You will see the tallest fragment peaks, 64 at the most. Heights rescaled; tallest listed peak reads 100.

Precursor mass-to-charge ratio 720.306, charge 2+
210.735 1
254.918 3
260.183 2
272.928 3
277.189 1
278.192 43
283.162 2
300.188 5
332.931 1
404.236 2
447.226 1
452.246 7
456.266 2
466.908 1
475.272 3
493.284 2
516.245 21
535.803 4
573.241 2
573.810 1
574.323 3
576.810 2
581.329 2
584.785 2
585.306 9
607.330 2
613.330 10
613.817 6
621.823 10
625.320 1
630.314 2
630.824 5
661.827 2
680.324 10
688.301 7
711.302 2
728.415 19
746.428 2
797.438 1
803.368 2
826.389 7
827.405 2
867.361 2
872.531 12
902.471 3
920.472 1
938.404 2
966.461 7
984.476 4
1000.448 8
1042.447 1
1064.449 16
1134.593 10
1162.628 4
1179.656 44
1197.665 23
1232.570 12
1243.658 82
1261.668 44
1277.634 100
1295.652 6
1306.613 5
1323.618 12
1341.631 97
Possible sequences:
#1 HR[+6.0201]M[+15.9949]S[+79.9663]PGVAGS[+79.9663]PR[+6.0201] (very strong, 99%)
Formula: C39[13C]12H88N20O22P2S | Monoisotopic mass: 1438.5981 Da | Bond coverage: 6 of 11 | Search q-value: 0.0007 | From protein: Nuclear receptor coactivator 2 (NCOA2, Q15596) | Position in protein: 490-501 | Order not shown by the fragments: H1-R2, P5-V7, G9-S10, P11-R12
Fragment ions: y2-H2O+ = 260.183; y2+ = 278.192; b2-NH3+ = 283.162; b2+ = 300.188; y4-H3PO4+ = 404.236; b3+ = 447.226; y5-H3PO4+ = 475.272; b4-H3PO4+ = 516.245; y5+ = 573.241; precursor-H2O++ = 711.302; y8-H3PO4+ = 728.415; b7-CH4SO+ = 803.368; y8+ = 826.389; b7+ = 867.361; b8+ = 938.404; y10-H3PO4+ = 1042.447; b10-H3PO4+ = 1064.449

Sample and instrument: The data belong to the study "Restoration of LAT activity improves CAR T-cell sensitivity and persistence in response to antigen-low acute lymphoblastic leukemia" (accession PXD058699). The specimen is from Homo sapiens. Cleaved with trypsin. Which instrument? Q Exactive HF-X. Note that fragments of known charge are reported as if singly charged.